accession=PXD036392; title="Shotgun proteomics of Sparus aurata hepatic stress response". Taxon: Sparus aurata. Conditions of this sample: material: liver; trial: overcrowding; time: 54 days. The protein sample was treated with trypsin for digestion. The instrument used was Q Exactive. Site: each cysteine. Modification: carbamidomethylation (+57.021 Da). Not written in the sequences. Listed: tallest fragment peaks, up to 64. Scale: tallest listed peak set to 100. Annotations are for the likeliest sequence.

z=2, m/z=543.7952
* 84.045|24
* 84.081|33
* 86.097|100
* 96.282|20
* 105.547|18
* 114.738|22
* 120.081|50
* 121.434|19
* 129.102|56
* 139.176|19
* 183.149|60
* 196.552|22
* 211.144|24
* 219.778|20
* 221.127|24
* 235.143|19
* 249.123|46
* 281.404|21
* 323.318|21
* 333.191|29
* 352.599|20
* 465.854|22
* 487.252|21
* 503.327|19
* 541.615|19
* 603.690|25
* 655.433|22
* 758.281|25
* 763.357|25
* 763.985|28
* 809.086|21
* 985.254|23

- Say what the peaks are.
  333.191 = y2 +WK, 763.357 = y6, 487.252 = y8(2+) +PI, 211.144 = b2 +IP, 129.102 = y1-H2O, 183.149 = a2, 84.081 = imm. K-NH3, 86.097 = imm. L/I

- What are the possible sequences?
  IPIDVTDWK
Certainty: very high, 99%
Could also be: -

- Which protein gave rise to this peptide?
  Cysteine desulfurase (NFS1, A0A671Y3N0), residues 251 to 259.

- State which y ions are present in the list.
  y2, y6 and y8.

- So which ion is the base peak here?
  The ion imm. L/I accounts for m/z 86.097: the immonium ion of leucine or isoleucine.

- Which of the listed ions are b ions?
  b2.